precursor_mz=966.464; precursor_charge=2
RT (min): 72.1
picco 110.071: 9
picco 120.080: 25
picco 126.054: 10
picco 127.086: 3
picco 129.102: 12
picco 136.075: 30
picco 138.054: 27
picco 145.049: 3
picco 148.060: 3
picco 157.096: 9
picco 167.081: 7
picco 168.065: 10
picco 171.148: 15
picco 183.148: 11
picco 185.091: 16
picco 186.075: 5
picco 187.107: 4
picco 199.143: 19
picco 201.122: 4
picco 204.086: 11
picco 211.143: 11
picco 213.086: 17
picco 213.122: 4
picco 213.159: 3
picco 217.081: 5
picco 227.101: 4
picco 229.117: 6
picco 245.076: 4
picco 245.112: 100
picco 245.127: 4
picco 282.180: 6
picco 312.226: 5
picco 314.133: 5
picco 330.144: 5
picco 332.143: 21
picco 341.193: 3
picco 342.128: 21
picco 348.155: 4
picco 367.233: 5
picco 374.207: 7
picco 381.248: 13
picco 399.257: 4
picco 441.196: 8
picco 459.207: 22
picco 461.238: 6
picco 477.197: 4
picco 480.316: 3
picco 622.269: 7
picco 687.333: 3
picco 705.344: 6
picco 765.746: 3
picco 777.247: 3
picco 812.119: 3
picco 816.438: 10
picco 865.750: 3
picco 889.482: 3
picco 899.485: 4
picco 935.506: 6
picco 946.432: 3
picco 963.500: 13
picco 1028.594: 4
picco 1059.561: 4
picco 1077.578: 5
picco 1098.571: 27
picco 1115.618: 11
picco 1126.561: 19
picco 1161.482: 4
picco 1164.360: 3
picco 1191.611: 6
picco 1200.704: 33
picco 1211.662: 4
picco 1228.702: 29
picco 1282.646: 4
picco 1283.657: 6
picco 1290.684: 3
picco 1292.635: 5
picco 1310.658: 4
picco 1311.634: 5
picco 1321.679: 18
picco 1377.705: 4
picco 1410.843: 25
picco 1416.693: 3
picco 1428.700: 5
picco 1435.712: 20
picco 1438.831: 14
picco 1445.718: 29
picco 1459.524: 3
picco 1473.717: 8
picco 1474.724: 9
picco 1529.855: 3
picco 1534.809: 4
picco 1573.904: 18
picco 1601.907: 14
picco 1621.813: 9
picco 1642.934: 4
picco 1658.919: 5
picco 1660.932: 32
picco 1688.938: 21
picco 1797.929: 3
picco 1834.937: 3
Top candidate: SPRQSLFFYPSYPDEV
Assignment confidence: fairly confident, 90%
PTMs: none | Calculated monoisotopic mass: 1930.9101 Da | Explained intensity: 26% | Backbone bonds with an ion: 7 of 15 | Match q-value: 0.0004 | Observed mass: 1930.913 Da | Stretches of unproven order: S1-P2, Q4-F7, P10-S11, P13-V16
Peaks accounted for: 120.080 = immonium F, 136.075 = immonium Y, 157.096 = a2, 167.081 = b2-H2O, 185.091 = b2, 229.117 = y2-H2O, 341.193 = b3, 441.196 = y4-H2O, 459.207 = y4, 622.269 = y5, 816.438 = b7, 935.506 = a8, 963.500 = b8, 1098.571 = a9, 1126.561 = b9, 1282.646 = a11, 1283.657 = a11 isotope, 1292.635 = b11-H2O, 1310.658 = b11, 1445.718 = a12, 1473.717 = b12, 1474.724 = b12 isotope
Probably co-isolated: VVISVNPYRSLPIYSPE, 2+, precursor 967.03. Ions: 148.060 = y1, 199.143 = b2, 245.112 = y2, 312.226 = b3, 332.143 = y3, 399.257 = b4, 705.344 = y6, 1115.618 = b10, 1228.702 = b11, 1321.679 = y11, 1435.712 = y12, 1438.831 = b13, 1601.907 = b14, 1621.813 = y14, 1688.938 = b15

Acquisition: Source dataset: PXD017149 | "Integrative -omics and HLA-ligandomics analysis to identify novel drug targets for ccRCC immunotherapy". The sample material stems from Homo sapiens. Sample conditions: material: tumor tissue; clinical group: clear cell renal cell carcinoma; extract: HLA class II peptides (Tü39 and L243 immunoprecipitation). A protease was not used on the sample before the peptides were measured. Acquisition: HCD on LTQ Orbitrap.